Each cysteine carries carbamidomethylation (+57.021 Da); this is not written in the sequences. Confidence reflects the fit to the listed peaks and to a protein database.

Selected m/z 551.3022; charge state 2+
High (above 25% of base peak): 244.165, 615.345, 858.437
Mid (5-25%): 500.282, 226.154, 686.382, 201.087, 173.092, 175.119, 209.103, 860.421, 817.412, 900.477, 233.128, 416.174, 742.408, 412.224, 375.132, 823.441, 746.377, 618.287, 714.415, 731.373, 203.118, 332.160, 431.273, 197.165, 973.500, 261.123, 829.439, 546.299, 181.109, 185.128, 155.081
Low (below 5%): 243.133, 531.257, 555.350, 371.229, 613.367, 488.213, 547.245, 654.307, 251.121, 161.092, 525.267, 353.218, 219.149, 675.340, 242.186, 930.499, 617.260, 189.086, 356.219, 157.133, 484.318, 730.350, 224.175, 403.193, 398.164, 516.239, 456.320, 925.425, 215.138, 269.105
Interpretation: KLELAGMDPK (confident, 99%)
Molecular formula: C48H84N12O15S; Theoretical neutral mass: 1100.5900 Da; Source protein: Fatty oxidation complex, alpha subunit (fabJ-1, Q5LPC8); Species: Ruegeria pomeroyi; Precursor neutral mass: 1100.590 Da; Residues whose order the peaks leave open: G6-D8, P9-K10
Fragment annotation: {"b2-H2O": 224.175, "y2-H2O": 226.154, "b2": 242.186, "y2": 244.165, "b3-H2O": 353.218, "internal LEL": 356.219, "b3": 371.229, "internal AGMD": 375.132, "a4": 456.320, "b4": 484.318, "y5": 547.245, "b5": 555.350, "y6": 618.287, "y7": 731.373, "b8": 858.437, "y8": 860.421, "y9": 973.500}

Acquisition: Species listed for the study: Alteromonas macleodii and Ruegeria pomeroyi DSS-3. Recorded for this sample: strain: DSS-3; material: cells; medium: acetate. Digestion was done with trypsin. Acquisition was done on Orbitrap Fusion.